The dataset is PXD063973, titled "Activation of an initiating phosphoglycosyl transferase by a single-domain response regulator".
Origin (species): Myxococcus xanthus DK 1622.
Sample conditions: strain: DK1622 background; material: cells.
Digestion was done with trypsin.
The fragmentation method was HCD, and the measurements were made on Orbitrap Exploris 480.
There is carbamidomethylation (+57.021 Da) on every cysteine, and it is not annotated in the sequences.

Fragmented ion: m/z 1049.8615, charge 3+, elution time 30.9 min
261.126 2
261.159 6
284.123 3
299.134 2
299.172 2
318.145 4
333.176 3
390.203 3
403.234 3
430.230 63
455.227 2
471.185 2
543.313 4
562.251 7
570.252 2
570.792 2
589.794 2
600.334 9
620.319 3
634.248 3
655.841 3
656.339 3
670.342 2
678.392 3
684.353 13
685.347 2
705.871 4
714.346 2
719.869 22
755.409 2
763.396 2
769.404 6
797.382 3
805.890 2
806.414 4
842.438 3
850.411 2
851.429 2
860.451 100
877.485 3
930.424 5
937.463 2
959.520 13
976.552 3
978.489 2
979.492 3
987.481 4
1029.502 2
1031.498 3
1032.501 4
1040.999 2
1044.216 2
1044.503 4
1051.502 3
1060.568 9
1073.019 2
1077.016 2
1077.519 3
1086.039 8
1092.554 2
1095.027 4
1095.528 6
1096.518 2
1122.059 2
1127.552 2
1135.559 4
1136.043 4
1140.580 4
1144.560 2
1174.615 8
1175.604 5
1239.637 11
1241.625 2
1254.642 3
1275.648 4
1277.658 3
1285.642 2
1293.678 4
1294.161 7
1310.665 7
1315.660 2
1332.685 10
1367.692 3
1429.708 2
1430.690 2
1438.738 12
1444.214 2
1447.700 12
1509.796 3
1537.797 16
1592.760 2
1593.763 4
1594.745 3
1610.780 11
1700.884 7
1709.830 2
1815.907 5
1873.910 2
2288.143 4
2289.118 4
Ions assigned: 333.176 y3 +GEK, 430.230 y4 +P, 543.313 y5 +L, 600.334 y6 +G, 763.396 y7 +Y, 860.451 y8 +P, 959.520 y9 +V, 1060.568 y10 +T, 1174.615 y11 +N, 1275.648 y12 +T, 1332.685 y13 +G, 1447.700 y14 +N(deam), 1610.780 y15 +Y, 805.890 y15²⁺, 1709.830 y16 +V, 1293.678 y25²⁺, 1444.214 y28²⁺ +EGD, 261.159 b2 +FL, 390.203 b3 +E, 562.251 b5 +GD, 930.424 b8 +PDR, 1140.580 b10 +PL, 570.792 b10²⁺, 1239.637 b11 +V, 620.319 b11²⁺, 1310.665 b12 +A, 655.841 b12²⁺, 1367.692 b13 +G, 684.353 b13²⁺, 1438.738 b14 +A, 719.869 b14²⁺, 1537.797 b15 +V, 769.404 b15²⁺, 1700.884 b16 +Y, 1815.907 b17 +N(deam), 987.481 b19²⁺ +GT, 1044.503 b20²⁺ +N, 1095.027 b21²⁺ +T, 2288.143 b22 +V, 1144.560 b22²⁺, 842.438 y8-H2O, 1315.660 y13-NH3, 1429.708 y14-H2O, 1430.690 y14-NH3, 1592.760 y15-H2O, 1593.763 y15-NH3, 797.382 y15-NH3²⁺, 978.489 b19-H2O²⁺, 1086.039 b21-H2O²⁺, 1135.559 b22-H2O²⁺, 1136.043 b22-NH3²⁺, 1509.796 a15, 261.126 PY internal, 284.123 PGE internal, 299.172 VAGA internal, 318.145 PYG internal, 678.392 PDRPLV internal, 656.339 b12²⁺ isotope, 1095.528 b21²⁺ isotope
Possible peptides:
1) FLEGDPDRPLVAGAVYN(deam)GTNTVPYGLPGEK - 99%
Molecular formula: C142H215N35O46; Intensity explained: 82%; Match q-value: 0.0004; Source protein: Rhs element Vgr family protein (MXAN_5573, Q1D0W1); Residues: 438-467; Protein's organism: Myxococcus xanthus; Order not fixed by the main ion series: F1-L2, G4-D5, P6-R8, P9-L10, G28-K30